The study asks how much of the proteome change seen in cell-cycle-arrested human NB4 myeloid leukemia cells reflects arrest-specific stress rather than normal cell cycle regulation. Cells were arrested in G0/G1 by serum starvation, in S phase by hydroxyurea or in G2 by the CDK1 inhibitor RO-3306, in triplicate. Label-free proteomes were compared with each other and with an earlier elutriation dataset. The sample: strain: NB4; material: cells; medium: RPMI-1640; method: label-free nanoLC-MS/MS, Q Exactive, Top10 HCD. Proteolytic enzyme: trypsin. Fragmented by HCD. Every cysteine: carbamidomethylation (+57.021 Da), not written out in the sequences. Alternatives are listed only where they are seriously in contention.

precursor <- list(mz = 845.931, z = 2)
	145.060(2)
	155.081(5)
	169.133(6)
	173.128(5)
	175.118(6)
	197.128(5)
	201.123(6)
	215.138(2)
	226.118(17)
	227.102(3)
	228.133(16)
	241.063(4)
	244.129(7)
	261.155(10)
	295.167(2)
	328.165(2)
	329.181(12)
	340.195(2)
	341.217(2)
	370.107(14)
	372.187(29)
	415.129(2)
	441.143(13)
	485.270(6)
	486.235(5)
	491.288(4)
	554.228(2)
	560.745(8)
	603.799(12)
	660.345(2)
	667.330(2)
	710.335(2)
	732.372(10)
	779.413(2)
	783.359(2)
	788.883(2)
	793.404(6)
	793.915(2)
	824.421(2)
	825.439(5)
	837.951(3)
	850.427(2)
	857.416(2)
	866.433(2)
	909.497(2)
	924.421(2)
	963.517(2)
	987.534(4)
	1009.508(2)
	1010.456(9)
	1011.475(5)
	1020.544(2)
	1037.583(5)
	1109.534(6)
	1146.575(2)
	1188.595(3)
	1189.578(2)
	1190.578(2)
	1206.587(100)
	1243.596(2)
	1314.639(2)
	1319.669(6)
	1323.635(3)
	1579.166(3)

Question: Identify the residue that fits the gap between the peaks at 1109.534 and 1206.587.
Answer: The gap amounts to 97.053; the matching residue is proline (P) at residue mass 97.053.

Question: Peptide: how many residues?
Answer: It has 14 residues.

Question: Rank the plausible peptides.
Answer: [+43.0058]-TVQIPVYDFVSHSR (99%)

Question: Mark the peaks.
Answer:
175.118,y1
486.235,y4
732.372,y6
1010.456,y8
1109.534,y9
1206.587,y10
603.799,y10^2
1319.669,y11
660.345,y11^2
145.060,b1
244.129,b2
372.187,b3
485.270,b4
226.118,b2-H2O
1188.595,b10-NH3
169.133,PV-CO internal
197.128,PV internal
228.133,VQ internal
341.217,VQI internal

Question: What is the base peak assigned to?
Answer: At m/z 1206.587: y10, corresponding to the last 10 residues (PVYDFVSHSR), charge 1+.

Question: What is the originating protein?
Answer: Uridine-cytidine kinase 2 (UCK2, Q9BZX2), residues 106 to 119.

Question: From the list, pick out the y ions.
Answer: y1, y4, y6, y8, y9, y10 and y11.